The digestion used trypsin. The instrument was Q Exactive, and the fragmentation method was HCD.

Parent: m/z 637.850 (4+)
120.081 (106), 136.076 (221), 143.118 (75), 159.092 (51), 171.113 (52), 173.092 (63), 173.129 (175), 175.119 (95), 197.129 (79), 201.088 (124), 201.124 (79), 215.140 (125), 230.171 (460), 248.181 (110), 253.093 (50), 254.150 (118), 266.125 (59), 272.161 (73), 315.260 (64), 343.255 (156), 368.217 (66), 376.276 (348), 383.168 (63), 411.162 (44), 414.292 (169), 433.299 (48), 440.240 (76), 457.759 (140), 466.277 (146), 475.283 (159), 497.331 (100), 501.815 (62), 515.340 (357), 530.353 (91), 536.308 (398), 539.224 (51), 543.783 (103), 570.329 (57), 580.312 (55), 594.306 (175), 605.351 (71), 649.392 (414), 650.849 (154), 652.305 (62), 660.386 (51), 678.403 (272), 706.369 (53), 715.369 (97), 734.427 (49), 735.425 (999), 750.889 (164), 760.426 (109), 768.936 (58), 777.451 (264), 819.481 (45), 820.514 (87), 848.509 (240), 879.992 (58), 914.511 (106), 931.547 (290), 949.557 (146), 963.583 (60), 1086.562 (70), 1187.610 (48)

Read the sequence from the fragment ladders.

A precursor at m/z 637.850 with charge 4+ means a neutral mass of 2547.371 Da.

Reading from the C-terminal end, the y series starts at water plus a proton (19.018):
y1 376.276: +357.258 = K(+229.16)
y2 536.308: +160.032 = C(+57.02)
y3 649.392: +113.084 = L/I
y4 777.451: +128.059 = Q
y5 914.511: +137.060 = H
y7 1086.562: +172.051 = a gap, perhaps D + G
y8 1187.610: +101.048 = T
The last y ion falls 1360.77 short of MH+, which corresponds to a gap that this step does not resolve

b series (read from the N-terminus; start 1.007, a proton):
b1 343.255: +342.248 = L/I with the terminal +229.16
b2 414.292: +71.037 = A
b3 515.340: +101.048 = T
b4 678.403: +163.063 = Y
b5 735.425: +57.022 = G
b6 848.509: +113.084 = L/I
b7 949.557: +101.048 = T

The complement of y 1187.610 lies 412.22 from b 949.557: a gap that this step does not resolve

Combined: [TMT6plex]-LATYGLT<gap 412.22>T<gap 172.051>HQLC[Carbamidomethyl]K[TMT6plex]. These steps give only the mass of each gap. L stands for leucine or isoleucine, which have the same mass.

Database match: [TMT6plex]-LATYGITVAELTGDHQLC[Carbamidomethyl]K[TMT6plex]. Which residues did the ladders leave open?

VAEL accounts for the 412.22 gap (calc. 412.232).
GD accounts for the 172.051 gap (calc. 172.048).
Calculated mass 2547.377 Da; observed 2547.371 Da.

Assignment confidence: very strong, 99%
What each peak is:
376.276 y1 +K[TMT6plex]
536.308 y2 +C[Carbamidomethyl]
649.392 y3 +L
777.451 y4 +Q
914.511 y5 +H
457.759 y5++
1086.562 y7 +GD
543.783 y7++
1187.610 y8 +T
594.306 y8++
650.849 y9++ +L
715.369 y10++ +E
750.889 y11++ +A
343.255 b1 +[TMT6plex]-L
414.292 b2 +A
515.340 b3 +T
678.403 b4 +Y
735.425 b5 +G
848.509 b6 +I
949.557 b7 +T
760.426 y4-NH3
706.369 y10-H2O++
497.331 b3-H2O
931.547 b7-H2O
315.260 a1
820.514 a6
143.118 internal-GI-CO
171.113 internal-GI
173.092 internal-AT
173.129 internal-TV-CO
197.129 internal-IT-H2O
201.088 internal-AE
201.124 internal-TV
215.140 internal-IT
253.093 internal-DH
254.150 internal-GIT-H2O
266.125 internal-HQ
272.161 internal-GIT
411.162 internal-TGDH
136.076 immonium Y
230.171 whole tag